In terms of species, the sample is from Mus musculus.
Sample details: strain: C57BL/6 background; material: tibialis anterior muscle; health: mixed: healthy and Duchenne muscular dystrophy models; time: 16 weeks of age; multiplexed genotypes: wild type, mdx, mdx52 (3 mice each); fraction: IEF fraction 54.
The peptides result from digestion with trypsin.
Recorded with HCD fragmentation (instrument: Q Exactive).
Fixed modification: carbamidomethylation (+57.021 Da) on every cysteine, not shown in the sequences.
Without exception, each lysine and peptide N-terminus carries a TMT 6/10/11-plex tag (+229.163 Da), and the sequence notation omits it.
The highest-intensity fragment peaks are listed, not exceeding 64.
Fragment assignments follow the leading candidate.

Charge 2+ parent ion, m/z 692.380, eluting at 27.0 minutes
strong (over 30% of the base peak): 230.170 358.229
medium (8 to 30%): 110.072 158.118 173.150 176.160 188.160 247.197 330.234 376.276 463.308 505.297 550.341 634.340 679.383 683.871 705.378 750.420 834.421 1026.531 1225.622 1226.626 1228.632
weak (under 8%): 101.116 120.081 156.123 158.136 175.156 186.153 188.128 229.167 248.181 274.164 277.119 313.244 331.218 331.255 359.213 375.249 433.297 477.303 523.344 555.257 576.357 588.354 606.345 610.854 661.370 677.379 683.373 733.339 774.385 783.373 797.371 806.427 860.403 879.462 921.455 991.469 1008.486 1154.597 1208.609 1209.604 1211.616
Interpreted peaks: 376.276 [y1 +K]; 463.308 [y2 +S]; 550.341 [y3 +S]; 679.383 [y4 +E]; 750.420 [y5 +A]; 879.462 [y6 +E]; 1026.531 [y7 +F]; 358.229 [b1 +Q]; 505.297 [b2 +F]; 634.340 [b3 +E]; 705.378 [b4 +A]; 834.421 [b5 +E]; 921.455 [b6 +S]; 1008.486 [b7 +S]; 661.370 [y4-H2O]; 330.234 [a1]; 477.303 [a2]; 606.345 [a3]; 677.379 [a4]; 806.427 [a5]; 683.373 [precursor-H2O²⁺]; 683.871 [precursor-NH3²⁺]; 277.119 [FE internal]; 120.081 [imm(F)]; 230.170 [intact tag]
ID: QFEAESSK
Est. probability: 99%
Elemental formula: C55[13C]8H100N12[15N]2O20 | Matched intensity: 65% | Bonds covered: 7 of 7 | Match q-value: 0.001 | Observed mass: 1382.745 Da | Stretches of unproven order: none